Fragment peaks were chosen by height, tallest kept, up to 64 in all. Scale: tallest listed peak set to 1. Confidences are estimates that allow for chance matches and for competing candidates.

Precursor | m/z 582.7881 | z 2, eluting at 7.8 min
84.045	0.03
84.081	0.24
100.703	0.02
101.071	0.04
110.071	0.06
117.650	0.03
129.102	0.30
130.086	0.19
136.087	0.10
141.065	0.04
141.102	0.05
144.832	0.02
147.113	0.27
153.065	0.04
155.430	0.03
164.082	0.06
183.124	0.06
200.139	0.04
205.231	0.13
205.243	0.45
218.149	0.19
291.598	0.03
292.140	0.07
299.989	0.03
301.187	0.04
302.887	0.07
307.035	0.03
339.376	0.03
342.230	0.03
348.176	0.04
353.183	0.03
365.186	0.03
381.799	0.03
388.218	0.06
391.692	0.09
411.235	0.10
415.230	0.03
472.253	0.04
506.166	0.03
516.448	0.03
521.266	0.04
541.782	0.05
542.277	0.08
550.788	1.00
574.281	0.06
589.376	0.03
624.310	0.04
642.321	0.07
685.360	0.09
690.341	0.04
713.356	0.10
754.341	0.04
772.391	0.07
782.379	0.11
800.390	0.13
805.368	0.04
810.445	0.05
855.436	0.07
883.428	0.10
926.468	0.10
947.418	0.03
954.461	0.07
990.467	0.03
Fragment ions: 147.113: y1 +K; 218.149: y2 +A; 365.186: y3 +M(ox); 754.341: y8; 183.124: b1 +(+26)-R; 411.235: b3 +LD; 642.321: b6 +SGS; 713.356: b7 +A; 800.390: b8 +S; 947.418: b9 +M(ox); 129.102: y1-H2O; 130.086: y1-NH3; 200.139: y2-H2O; 301.187: y3-CH4SO; 388.218: y4-CH4SO; 690.341: y8-CH4SO; 805.368: y9-CH4SO; 624.310: b6-H2O; 348.176: b7-H2O++; 782.379: b8-H2O; 391.692: b8-H2O++; 883.428: b9-CH4SO; 954.461: b10-CH4SO; 685.360: a7; 772.391: a8; 550.788: p-CH4SO++; 84.081: K-NH3 immonium
Candidates:
1. (+26)-RLDSGSASM(ox)AK (85%)
Mods: an acetaldehyde adduct on the N-terminus and oxidation on M9 | Explained intensity: 63% | Cleavages seen: 7 of 10 | Protein match: Long-chain specific acyl-CoA dehydrogenase, mitochondrial (Acadl, P51174) | Precursor neutral mass: 1163.562 Da | Order not shown by the fragments: L2-D3, S4-S6

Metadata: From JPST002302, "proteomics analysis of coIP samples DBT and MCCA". The sample material stems from Mus musculus. Recorded for this sample: treatment: IgG control pull-down. Digest: trypsin. Note that the data were acquired on Q Exactive with HCD fragmentation.